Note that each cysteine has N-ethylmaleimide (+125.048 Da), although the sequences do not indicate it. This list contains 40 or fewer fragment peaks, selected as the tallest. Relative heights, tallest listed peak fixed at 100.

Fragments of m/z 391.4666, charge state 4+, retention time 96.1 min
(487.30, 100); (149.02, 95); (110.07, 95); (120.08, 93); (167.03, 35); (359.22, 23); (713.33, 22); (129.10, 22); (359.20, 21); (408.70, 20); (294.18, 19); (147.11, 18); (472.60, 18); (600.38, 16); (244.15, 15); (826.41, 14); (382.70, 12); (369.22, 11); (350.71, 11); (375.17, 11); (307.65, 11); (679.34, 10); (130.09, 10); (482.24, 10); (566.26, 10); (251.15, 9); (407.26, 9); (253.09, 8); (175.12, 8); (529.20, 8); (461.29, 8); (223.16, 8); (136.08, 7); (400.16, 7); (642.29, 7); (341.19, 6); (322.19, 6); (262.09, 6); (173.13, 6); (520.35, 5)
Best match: FDHEIAIHIPSRK (0.99)
Elemental formula: C71H111N21O19
Calculated monoisotopic mass: 1561.8365 Da
Share of listed intensity explained: 62%
Backbone bonds with an ion: 9 of 12
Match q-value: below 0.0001
Organism: Drosophila melanogaster
Neutral mass: 1561.837 Da
Peak annotations: H immonium (110.07), F immonium (120.08), y1-H2O (129.10), y1-NH3 (130.09), y1 (147.11), int. IH-CO (223.16), y4++ (244.15), int. IH (251.15), int. DH (253.09), int. AIH (322.19), int. PSR (341.19), y6++ (369.22), b3 (400.16), y8++ (461.29), y12+++ (472.60), b8++ (482.24), y4 (487.30), b4 (529.20), y5 (600.38), b5 (642.29), b6 (713.33), b7 (826.41)

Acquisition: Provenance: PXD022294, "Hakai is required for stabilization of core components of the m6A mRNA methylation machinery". The sample was sourced from Drosophila melanogaster. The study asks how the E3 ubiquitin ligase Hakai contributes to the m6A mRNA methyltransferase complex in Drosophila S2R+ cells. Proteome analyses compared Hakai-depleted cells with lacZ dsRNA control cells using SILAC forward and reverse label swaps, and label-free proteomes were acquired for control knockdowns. Sample details: strain: S2R+; material: cells; genotype: control knockdown (lacZ dsRNA). For digestion, trypsin was used. Setup: Q Exactive Plus, HCD.